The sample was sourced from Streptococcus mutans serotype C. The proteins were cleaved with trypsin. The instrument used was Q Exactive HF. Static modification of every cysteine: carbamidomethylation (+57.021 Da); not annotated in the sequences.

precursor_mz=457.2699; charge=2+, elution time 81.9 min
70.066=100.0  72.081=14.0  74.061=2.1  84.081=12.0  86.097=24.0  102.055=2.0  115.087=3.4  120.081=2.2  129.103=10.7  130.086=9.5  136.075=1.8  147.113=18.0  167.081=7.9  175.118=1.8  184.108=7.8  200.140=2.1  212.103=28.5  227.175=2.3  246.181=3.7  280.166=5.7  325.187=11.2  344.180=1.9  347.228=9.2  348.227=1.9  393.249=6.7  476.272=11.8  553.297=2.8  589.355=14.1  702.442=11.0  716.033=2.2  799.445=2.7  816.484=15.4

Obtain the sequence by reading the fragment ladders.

Since the precursor at m/z 457.2699 has charge 2+, its neutral mass is 912.525 Da.

Reading the y ions from the C-terminus, with water plus a proton (19.018) as the start:
y1 147.113: +128.095 = K
y2 246.181: +99.068 = V
y3 347.228: +101.047 = T
y4 476.272: +129.044 = E
y5 589.355: +113.083 = L/I
y6 702.442: +113.087 = L/I
y7 816.484: +114.042 = N
Gap from the last y ion to MH+: 97.05 = P

Reading the b ions from the N-terminus, with a proton (1.007) as the start:
b2 212.103: +211.096 = a gap that may be N + P (this step gives no order)
b3 325.187: +113.084 = L/I

It matches PNLLETVK, which is 912.528 Da by calculation. Note that the steps do not separate L from I.

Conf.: near certain, 99%
Fragment assignments: 70.07 = imm P | 72.08 = imm V | 74.06 = imm T | 84.08 = imm K-NH3 | 86.10 = imm L/I | 102.06 = imm E | 129.10 = y(1)-H2O | 130.09 = y(1)-NH3 | 147.11 = y(1) | 184.11 = a(2) | 212.10 = b(2) | 227.18 = internal-LL | 246.18 = y(2) | 325.19 = b(3) | 344.18 = internal-LET | 347.23 = y(3) | 476.27 = y(4) | 589.36 = y(5) | 702.44 = y(6) | 816.48 = y(7)